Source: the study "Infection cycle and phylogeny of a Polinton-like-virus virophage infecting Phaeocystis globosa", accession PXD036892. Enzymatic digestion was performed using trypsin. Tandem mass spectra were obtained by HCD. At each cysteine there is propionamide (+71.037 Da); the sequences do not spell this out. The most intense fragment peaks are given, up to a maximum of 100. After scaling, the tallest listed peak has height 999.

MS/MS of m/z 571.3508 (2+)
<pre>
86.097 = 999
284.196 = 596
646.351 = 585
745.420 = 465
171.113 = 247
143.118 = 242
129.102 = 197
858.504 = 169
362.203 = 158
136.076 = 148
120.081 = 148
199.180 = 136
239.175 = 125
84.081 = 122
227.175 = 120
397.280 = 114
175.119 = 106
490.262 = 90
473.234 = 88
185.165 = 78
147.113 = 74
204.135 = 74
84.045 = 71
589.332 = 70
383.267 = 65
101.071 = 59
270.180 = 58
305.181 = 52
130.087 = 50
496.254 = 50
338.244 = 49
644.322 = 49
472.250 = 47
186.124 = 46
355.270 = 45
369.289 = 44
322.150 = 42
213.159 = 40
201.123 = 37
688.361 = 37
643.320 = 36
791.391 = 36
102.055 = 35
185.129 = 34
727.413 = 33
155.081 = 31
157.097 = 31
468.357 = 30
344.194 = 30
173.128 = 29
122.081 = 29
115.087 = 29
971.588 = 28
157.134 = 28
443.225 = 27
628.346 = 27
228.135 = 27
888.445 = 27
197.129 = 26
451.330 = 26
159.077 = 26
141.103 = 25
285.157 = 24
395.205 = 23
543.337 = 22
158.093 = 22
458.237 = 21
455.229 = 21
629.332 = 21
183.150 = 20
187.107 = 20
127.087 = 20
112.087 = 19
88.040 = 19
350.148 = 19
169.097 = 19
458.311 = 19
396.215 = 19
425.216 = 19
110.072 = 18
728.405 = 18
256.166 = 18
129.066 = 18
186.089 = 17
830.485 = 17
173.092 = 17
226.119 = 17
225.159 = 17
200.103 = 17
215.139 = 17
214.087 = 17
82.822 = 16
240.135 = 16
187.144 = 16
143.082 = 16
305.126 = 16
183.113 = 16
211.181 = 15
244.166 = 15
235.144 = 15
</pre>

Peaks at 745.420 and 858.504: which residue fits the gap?
Taking the difference yields 113.084, in agreement with leucine or isoleucine (L/I), residue mass 113.084.

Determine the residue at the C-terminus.
Lysine, i.e. K.

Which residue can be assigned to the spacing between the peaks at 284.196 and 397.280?
Gap of 113.084 observed, consistent with residue mass 113.084 for leucine or isoleucine (L/I).

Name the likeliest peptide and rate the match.
GLLLVGVQGTGK
ID confidence: 0.99

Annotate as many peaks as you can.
[(84.05, "immonium Q-NH3"), (84.08, "immonium K-NH3"), (86.10, "immonium L/I"), (101.07, "immonium Q"), (129.10, "y1-H2O"), (130.09, "y1-NH3"), (143.12, "a2"), (147.11, "y1"), (157.10, "internal-VG"), (158.09, "internal-QG-CO"), (159.08, "internal-GT"), (171.11, "b2"), (185.17, "internal-LV-CO"), (186.09, "internal-QG"), (186.12, "y2-H2O"), (187.11, "y2-NH3"), (199.18, "internal-LL-CO"), (204.14, "y2"), (213.16, "internal-LV"), (227.18, "internal-LL"), (228.14, "internal-VQ"), (256.17, "internal-VGV"), (270.18, "internal-LVG"), (284.20, "b3"), (285.16, "internal-GVQ"), (305.18, "y3"), (344.19, "y4-H2O"), (362.20, "y4"), (369.29, "a4"), (383.27, "internal-LLVG"), (397.28, "b4"), (472.25, "y5-H2O"), (473.23, "y5-NH3"), (490.26, "y5"), (589.33, "y6"), (628.35, "y7-H2O"), (646.35, "y7"), (727.41, "y8-H2O"), (745.42, "y8"), (858.50, "y9"), (971.59, "y10")]

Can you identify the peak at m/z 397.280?
m/z 397.280 is identified as b4, representing the first 4 residues (GLLL), charge 1+.

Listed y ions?
y1, y2, y3, y4, y5, y6, y7, y8, y9 and y10.